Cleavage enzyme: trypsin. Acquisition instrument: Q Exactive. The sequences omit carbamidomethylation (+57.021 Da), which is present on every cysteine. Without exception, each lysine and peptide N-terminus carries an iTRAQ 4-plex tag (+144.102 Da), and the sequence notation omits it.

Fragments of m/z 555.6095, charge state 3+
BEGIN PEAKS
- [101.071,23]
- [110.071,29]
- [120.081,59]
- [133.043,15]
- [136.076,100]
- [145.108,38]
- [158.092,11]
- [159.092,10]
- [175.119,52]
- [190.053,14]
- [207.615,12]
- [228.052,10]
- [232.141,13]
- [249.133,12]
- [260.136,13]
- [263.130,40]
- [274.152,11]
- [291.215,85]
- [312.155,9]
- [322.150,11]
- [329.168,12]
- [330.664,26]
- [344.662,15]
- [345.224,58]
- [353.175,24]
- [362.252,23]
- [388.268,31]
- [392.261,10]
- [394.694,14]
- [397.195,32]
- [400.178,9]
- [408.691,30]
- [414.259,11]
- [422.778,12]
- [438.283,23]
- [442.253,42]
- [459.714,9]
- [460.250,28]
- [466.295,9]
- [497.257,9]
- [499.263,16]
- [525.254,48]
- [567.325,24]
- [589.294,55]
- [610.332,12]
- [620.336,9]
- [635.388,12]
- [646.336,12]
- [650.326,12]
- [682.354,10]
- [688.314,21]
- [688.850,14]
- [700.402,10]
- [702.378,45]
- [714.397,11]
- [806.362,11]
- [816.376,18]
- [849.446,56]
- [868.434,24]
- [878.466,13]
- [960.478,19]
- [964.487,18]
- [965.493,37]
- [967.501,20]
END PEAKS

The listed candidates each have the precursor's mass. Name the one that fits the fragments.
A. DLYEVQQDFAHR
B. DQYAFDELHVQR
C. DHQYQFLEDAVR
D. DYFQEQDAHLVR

Best fit: C

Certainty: high, 99%
Annotated peaks:
Imm-Q: 101.071
Imm-H: 110.071
Imm-F: 120.081
Imm-Y: 136.076
tag ion: 145.108
y1-NH3: 158.092
y1: 175.119
a1: 232.141
b1: 260.136
b3^2+: 263.130
b4^2+: 344.662
y3: 345.224
b2: 397.195
b5-NH3^2+: 400.178
b5^2+: 408.691
y4: 460.250
a3: 497.257
b3: 525.254
y5: 589.294
b4: 688.314
y6: 702.378
b5: 816.376
y7: 849.446
y8-NH3: 960.478